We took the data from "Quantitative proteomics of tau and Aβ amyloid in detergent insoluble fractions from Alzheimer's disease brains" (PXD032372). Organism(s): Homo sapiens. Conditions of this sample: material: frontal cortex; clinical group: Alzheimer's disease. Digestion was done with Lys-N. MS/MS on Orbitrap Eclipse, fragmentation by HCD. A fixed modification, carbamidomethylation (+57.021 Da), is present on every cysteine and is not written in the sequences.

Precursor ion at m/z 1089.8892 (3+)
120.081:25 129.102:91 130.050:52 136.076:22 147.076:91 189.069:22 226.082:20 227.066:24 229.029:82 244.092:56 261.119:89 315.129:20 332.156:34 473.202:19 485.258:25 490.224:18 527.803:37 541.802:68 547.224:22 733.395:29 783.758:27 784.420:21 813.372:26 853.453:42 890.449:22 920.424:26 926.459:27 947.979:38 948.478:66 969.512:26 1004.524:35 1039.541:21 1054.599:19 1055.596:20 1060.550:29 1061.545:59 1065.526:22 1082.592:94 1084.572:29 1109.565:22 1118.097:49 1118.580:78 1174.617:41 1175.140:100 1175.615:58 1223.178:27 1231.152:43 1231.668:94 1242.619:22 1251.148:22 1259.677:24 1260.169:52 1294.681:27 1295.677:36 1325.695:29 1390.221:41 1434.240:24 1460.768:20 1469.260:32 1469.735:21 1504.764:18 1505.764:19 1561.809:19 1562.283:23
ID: KTPGRAGTEALPDGLSVEDILNLLGMESAANQ
Confidence: 90%
Calculated monoisotopic mass: 3266.6453 Da
Mass error: +0.2 ppm
Taxon: Homo sapiens
Stretches of unproven order: K1-A10, P12-D13, G14-E18, L21-N22, M26-E27, S28-A29
Assigned peaks: y1-NH3+ = 130.050; y1+ = 147.076; y2-NH3+ = 244.092; y2+ = 261.119; y3-NH3+ = 315.129; y3+ = 332.156; y5-NH3+ = 473.202; b10++ = 485.258; y5+ = 490.224; b11++ = 541.802; b18++ = 890.449; y9+ = 920.424; b19++ = 947.979; b19++ M+1 = 948.478; b10+ = 969.512; b20++ = 1004.524; a11+ = 1054.599; a11+ M+1 = 1055.596; b11+ = 1082.592; b22-NH3++ = 1109.565; b22++ = 1118.097; b23++ = 1174.617; b24++ = 1231.152; y12-H2O+ = 1242.619; b25-NH3++ = 1251.148; b25++ = 1259.677; b25++ M+1 = 1260.169; b13+ = 1294.681; b13+ M+1 = 1295.677